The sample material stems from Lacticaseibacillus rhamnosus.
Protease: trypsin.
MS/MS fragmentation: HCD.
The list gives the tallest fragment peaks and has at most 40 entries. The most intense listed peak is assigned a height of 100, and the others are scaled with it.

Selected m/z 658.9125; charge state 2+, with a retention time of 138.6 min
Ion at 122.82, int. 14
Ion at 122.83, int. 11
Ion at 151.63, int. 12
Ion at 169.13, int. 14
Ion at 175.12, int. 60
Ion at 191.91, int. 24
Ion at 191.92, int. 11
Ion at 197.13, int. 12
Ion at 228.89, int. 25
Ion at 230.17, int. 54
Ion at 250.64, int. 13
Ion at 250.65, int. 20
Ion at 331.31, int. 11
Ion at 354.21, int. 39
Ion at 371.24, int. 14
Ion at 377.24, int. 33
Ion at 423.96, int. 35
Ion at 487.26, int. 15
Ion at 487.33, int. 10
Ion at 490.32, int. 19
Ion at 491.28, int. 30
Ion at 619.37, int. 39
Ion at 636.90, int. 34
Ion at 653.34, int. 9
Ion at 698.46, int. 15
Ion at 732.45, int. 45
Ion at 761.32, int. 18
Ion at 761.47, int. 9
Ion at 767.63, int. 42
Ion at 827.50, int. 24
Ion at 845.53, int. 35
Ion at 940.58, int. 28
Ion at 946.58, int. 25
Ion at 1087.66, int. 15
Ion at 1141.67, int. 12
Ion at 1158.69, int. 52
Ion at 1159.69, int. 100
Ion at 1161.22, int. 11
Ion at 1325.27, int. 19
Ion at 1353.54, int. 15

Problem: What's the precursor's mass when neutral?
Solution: Take the m/z, subtract 1.00728, multiply what remains by 2, and you get 1315.810 Da.

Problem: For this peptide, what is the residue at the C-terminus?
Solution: Arginine (R)

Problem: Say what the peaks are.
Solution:
175.12	y1
371.24	y3
698.46	y6
827.50	y7
940.58	y8
377.24	b1
490.32	b2
619.37	b3
732.45	b4
845.53	b5
946.58	b6
354.21	y3-NH3
230.17	cleaved tag

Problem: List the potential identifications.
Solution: (+229.16)-FIQ(+0.98)LITPVR, probability 0.99

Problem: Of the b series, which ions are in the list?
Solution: b1, b2, b3, b4, b5 and b6.

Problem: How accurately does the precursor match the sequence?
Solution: The calculated value is m/z 658.9106, and the resulting error is +2.9 ppm.

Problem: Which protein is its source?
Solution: Beta sliding clamp (BWR10_00010, A0AAX0K6I9), residues 369 to 377 (not unique: other genes encoding it, 2).

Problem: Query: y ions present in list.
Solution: y1, y3, y6, y7 and y8.